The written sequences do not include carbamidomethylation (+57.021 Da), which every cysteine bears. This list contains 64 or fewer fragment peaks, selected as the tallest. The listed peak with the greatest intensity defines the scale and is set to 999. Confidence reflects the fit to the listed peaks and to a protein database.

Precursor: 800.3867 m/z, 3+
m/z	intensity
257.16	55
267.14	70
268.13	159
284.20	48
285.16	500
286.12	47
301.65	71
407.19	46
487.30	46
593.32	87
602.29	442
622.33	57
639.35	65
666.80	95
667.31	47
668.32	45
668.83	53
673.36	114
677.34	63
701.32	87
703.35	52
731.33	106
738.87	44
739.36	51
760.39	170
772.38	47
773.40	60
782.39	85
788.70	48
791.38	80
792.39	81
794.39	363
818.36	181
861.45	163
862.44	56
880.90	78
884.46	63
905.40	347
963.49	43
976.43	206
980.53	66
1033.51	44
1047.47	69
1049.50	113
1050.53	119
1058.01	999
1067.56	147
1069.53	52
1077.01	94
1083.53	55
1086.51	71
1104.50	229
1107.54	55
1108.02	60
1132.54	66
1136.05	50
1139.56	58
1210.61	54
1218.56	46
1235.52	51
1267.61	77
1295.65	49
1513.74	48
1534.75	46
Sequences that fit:
1) QGVPTRPPFSPMGAASSEPGASDR, 99%
Calculated mass: 2398.1336 Da
Intensity explained: 72%
Bond coverage: 14 of 23
Measured neutral mass: 2398.138 Da
Order taken from the database: P4-R6, P7-F9, P19-R24
Ion assignments: 257.16 = a3 | 267.14 = b3-H2O | 268.13 = b3-NH3 | 285.16 = b3 | 286.12 = int(PMG) | 301.65 = y6 2+ | 602.29 = y6 | 622.33 = b6-NH3 | 639.35 = b6 | 666.80 = y14 2+ | 668.32 = b13-NH3 2+ | 668.83 = b13-NH3 2+ 13C | 703.35 = b14-H2O 2+ | 731.33 = y7 | 738.87 = b15-H2O 2+ | 739.36 = b15-NH3 2+ | 782.39 = b16-H2O 2+ | 791.38 = b16 2+ | 794.39 = parent-H2O 3+ | 818.36 = y8 | 880.90 = y18 2+ | 905.40 = y9 | 963.49 = b9-NH3 | 976.43 = y10 | 980.53 = b9 | 1047.47 = y11 | 1049.50 = y21-NH3 2+ | 1050.53 = b10-NH3 | 1058.01 = y21 2+ | 1067.56 = b10 | 1104.50 = y12 | 1107.54 = y22 2+ | 1136.05 = y23 2+ | 1235.52 = y13 | 1295.65 = b12

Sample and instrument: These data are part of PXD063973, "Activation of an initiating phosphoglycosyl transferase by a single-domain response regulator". The biological material was derived from Myxococcus xanthus DK 1622. Sample details: strain: DK1622 background; material: cells. Cleaved with trypsin. Instrument: Orbitrap Exploris 480 (fragmentation by HCD).